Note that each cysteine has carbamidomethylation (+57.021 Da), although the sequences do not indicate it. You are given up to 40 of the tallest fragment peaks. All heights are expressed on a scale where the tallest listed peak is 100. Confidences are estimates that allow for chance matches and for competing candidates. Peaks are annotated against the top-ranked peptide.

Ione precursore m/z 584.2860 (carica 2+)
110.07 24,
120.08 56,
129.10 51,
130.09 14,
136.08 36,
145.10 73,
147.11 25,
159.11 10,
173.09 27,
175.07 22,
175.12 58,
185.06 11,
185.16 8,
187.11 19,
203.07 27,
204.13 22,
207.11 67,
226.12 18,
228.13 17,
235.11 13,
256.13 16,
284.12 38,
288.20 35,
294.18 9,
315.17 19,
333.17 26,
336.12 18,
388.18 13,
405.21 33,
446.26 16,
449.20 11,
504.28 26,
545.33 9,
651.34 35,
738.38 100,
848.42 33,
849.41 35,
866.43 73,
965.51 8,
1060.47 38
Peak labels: y6+ (738.38) | y7+ (866.43) | SF-CO internal (207.11) | y1+ (175.12) | immonium F (120.08) | b3-H2O+ (284.12) | y5+ (651.34) | y7-NH3+ (849.41) | y7-H2O+ (848.42) | y3+ (405.21) | b2+ (203.07) | y4+ (504.28) | a2+ (175.07) | SV internal (187.11) | SVQ internal (315.17) | VQ internal (228.13) | SF internal (235.11) | y3-NH3+ (388.18) | b2-H2O+ (185.06) | SV-CO internal (159.11) | y8+ (965.51)
Candidate: DSVQSFVTER
P(correct): 99%
Elemental formula: C49H78N14O19
Theoretical neutral mass: 1166.5568 Da
Precursor error: +0.6 ppm
Matched intensity: 60%
Backbone bonds with an ion: 7 of 9
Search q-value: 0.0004
Source protein: Protein claret segregational (LOC118267109, A0A2H1WLZ7)
Residues: 138-147

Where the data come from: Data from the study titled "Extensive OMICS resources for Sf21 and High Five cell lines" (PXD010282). Species in the dataset: Spodoptera frugiperda and Trichoplusia ni. Digest: trypsin. Processing: isotope clusters collapsed and converted to charge 1; other peaks left as measured.